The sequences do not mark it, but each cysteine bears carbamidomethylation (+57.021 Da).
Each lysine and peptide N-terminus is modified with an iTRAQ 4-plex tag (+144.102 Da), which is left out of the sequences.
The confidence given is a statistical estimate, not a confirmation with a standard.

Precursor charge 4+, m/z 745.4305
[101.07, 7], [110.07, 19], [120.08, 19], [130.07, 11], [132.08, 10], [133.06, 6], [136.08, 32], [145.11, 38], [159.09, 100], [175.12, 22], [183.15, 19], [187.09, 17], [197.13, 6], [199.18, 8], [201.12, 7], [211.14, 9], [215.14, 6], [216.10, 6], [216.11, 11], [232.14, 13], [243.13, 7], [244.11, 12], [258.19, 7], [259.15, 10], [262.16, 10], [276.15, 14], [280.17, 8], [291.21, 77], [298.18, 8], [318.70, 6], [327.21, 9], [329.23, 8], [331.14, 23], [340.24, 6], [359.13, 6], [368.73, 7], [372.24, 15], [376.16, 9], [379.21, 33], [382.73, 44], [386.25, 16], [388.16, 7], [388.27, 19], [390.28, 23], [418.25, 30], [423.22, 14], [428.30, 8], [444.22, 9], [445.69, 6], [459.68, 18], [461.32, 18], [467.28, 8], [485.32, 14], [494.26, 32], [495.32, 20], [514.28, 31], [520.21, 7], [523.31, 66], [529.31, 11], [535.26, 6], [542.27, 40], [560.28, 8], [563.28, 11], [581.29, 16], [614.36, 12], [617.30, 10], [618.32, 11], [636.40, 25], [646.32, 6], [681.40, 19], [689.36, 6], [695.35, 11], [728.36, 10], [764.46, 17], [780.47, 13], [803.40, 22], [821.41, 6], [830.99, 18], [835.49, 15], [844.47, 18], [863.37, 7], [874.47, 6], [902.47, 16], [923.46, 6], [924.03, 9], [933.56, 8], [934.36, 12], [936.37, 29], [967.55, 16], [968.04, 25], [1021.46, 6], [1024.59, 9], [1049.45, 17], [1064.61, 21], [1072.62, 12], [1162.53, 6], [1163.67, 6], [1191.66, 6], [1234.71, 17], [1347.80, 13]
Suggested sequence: LQHIQAPLSWTLVRPHIYGYAVK
Est. probability: 0.99
Mods: only the fixed ones
Precursor error: +1.0 ppm
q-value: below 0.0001
Organism: Mus musculus
Order not shown by the fragments: P7-L8, L12-R14, P15-I17, G19-Y20
Peak annotations: immonium Q at 101.07, immonium H at 110.07, immonium Y at 136.08, cleaved tag at 145.11, immonium W at 159.09, b1 at 258.19, b3^2 at 262.16, internal PLS-H2O at 280.17, y1 at 291.21, internal PLS at 298.18, b4^2 at 318.70, internal QHI at 379.21, b5^2 at 382.73, b2 at 386.25, y2 at 390.28, b6^2 at 418.25, y3 at 461.32, a3 at 495.32, b3 at 523.31, b4 at 636.40, y5 at 681.40, b5 at 764.46, y12^2 at 780.47, y13^2 at 830.99, b6 at 835.49, y6 at 844.47, y14^2 at 924.03, y15^2 at 967.55, y15^2 isotope at 968.04, y17^2 at 1072.62, y9 at 1191.66

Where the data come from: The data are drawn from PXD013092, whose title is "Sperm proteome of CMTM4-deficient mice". The sample material stems from Mus musculus. Sample conditions: material: sperm; itraq mix: Cmtm4 knockout and wild type. The peptides result from digestion with trypsin. Source instrument: Q Exactive.